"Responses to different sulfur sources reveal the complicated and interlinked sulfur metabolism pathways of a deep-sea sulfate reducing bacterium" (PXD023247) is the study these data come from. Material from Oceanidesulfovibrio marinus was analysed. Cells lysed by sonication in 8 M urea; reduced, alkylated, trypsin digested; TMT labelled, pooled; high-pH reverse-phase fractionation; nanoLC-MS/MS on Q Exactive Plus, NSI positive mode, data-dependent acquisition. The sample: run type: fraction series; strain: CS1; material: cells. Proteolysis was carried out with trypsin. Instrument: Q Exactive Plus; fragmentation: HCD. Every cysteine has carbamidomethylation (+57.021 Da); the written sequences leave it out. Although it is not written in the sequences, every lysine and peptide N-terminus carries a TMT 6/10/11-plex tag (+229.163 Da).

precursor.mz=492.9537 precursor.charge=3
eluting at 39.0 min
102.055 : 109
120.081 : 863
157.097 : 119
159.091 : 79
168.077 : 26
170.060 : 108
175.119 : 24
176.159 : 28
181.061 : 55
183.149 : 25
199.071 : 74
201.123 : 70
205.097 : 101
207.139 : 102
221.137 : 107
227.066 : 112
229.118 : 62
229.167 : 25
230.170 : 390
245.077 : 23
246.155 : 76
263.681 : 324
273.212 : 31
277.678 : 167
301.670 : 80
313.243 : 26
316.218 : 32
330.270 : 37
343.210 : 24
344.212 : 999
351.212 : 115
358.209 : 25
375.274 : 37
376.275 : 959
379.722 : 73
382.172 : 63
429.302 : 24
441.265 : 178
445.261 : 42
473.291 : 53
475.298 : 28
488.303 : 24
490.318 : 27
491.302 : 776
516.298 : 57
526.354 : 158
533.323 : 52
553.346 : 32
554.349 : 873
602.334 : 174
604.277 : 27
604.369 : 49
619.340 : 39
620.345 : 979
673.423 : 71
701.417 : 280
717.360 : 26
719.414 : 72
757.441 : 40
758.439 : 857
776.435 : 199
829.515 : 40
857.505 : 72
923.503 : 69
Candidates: {"NPLFGVEDK": "99%"}
Modified residues: only the fixed ones; Theoretical neutral mass: 1475.8390 Da; Precursor mass error: +0.2 ppm; Bond coverage: 8 of 8; From protein: ATP synthase subunit delta (atpH, A0ABX6NIG0); Species: Oceanidesulfovibrio marinus; Observed mass: 1475.839 Da; Residues the ladder does not order: none
Peak annotations:
102.055 : 109 <immonium E>
120.081 : 863 <immonium F>
157.097 : 119 <int(GV)>
159.091 : 79 <?>
168.077 : 26 <?>
170.060 : 108 <?>
175.119 : 24 <?>
176.159 : 28 <?>
181.061 : 55 <?>
183.149 : 25 <?>
199.071 : 74 <?>
201.123 : 70 <int(VE-CO)>
205.097 : 101 <int(FG)>
207.139 : 102 <?>
221.137 : 107 <?>
227.066 : 112 <int(ED-H2O)>
229.118 : 62 <int(VE)>
229.167 : 25 <?>
230.170 : 390 <tag ion>
245.077 : 23 <int(ED)>
246.155 : 76 <y2++>
263.681 : 324 <?>
273.212 : 31 <?>
277.678 : 167 <?>
301.670 : 80 <y3-H2O++>
313.243 : 26 <?>
316.218 : 32 <a1>
330.270 : 37 <?>
343.210 : 24 <?>
344.212 : 999 <b1>
351.212 : 115 <?>
358.209 : 25 <int(PLF)>
375.274 : 37 <?>
376.275 : 959 <y1>
379.722 : 73 <?>
382.172 : 63 <?>
429.302 : 24 <?>
441.265 : 178 <b2>
445.261 : 42 <?>
473.291 : 53 <y2-H2O>
475.298 : 28 <?>
488.303 : 24 <?>
490.318 : 27 <?>
491.302 : 776 <y2>
516.298 : 57 <?>
526.354 : 158 <a3>
533.323 : 52 <?>
553.346 : 32 <?>
554.349 : 873 <b3>
602.334 : 174 <y3-H2O>
604.277 : 27 <?>
604.369 : 49 <?>
619.340 : 39 <?>
620.345 : 979 <y3>
673.423 : 71 <a4>
701.417 : 280 <b4>
717.360 : 26 <?>
719.414 : 72 <y4>
757.441 : 40 <?>
758.439 : 857 <b5>
776.435 : 199 <y5>
829.515 : 40 <a6>
857.505 : 72 <b6>
923.503 : 69 <y6>